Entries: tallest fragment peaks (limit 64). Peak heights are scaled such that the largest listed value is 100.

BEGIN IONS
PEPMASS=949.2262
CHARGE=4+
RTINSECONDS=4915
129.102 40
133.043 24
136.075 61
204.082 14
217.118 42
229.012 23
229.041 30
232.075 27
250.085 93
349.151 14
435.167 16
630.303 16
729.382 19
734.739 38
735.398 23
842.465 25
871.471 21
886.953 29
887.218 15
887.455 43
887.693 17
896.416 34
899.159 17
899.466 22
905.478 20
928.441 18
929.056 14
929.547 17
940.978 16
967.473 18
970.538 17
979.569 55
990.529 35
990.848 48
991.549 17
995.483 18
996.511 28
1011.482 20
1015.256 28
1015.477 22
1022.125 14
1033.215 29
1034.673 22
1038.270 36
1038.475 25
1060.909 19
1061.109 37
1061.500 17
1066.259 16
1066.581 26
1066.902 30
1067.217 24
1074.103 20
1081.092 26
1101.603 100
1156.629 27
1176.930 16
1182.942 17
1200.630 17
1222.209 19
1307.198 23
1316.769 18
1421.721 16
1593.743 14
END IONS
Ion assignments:
250.085 y2 +C[Carbamidomethyl]A
435.167 y4 +NA
1038.475 y18^2+
630.303 b6
729.382 b7 +V
842.465 b8 +I
899.466 b9 +G
1101.603 b20^2+
734.739 b20^3+
990.529 b27^3+
1033.215 b28^3+ +Q
232.075 y2-H2O
349.151 internal-YNA
133.043 immonium C(cam)
136.075 immonium Y
Candidate: KGDETVVIGQGKPYVFDRVLPPNTTQEQVYNAC[Carbamidomethyl]A [very likely, 90%]
PTMs: carbamidomethylation on C33 | Formula: C167H261N45O54S | Calculated monoisotopic mass: 3792.8781 Da | Backbone bonds with an ion: 10 of 33 | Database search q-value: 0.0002 | Residues whose order the peaks leave open: K1-V6, Q10-F16, D17-L20, P21-E27, V29-Y30, N31-A32, C33-A34

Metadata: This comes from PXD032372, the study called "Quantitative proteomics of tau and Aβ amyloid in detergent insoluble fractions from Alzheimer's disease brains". Organism(s): Homo sapiens. Sample conditions: material: frontal cortex; clinical group: Alzheimer's disease. Protein digestion was performed with Lys-N. The peptide ions were fragmented by HCD; the mass spectrometer was Orbitrap Eclipse.